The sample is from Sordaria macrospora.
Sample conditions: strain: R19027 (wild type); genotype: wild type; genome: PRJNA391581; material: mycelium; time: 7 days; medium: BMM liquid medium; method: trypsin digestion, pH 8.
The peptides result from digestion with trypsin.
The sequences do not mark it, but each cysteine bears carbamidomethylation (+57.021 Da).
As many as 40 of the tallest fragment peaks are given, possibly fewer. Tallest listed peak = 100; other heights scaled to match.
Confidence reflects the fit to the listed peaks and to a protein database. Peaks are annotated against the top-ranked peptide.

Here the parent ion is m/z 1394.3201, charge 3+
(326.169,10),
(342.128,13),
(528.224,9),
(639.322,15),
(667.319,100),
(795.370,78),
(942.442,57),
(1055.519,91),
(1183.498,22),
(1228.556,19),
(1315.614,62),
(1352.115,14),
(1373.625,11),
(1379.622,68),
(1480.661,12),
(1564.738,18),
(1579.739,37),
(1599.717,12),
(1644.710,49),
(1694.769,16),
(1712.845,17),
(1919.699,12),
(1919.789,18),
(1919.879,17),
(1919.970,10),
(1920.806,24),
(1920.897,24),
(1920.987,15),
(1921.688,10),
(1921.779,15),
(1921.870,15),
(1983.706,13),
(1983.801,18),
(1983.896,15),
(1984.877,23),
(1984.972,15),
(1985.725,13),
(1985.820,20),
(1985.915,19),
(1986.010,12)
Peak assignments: 1183.498: y10; 1379.622: y12 +PV; 1480.661: y13 +T; 1984.877: y17; 667.319: b6; 795.370: b7 +Q; 942.442: b8 +F; 1055.519: b9 +I; 1712.845: b15; 1579.739: b27++; 1694.769: y15-CH4SO; 639.322: a6; 326.169: PID internal; 342.128: PED internal
Best hit: GPIDFHQFIGDSWVILFSHPEDYTPVCTTELGEM[+15.9949]AR
ID confidence: strong
PTMs: oxidation on M34 | Formula: C189H274N46O58S2 | Precursor error: +0.9 ppm | Bond coverage: 10 of 35 | Taxon: Sordaria macrospora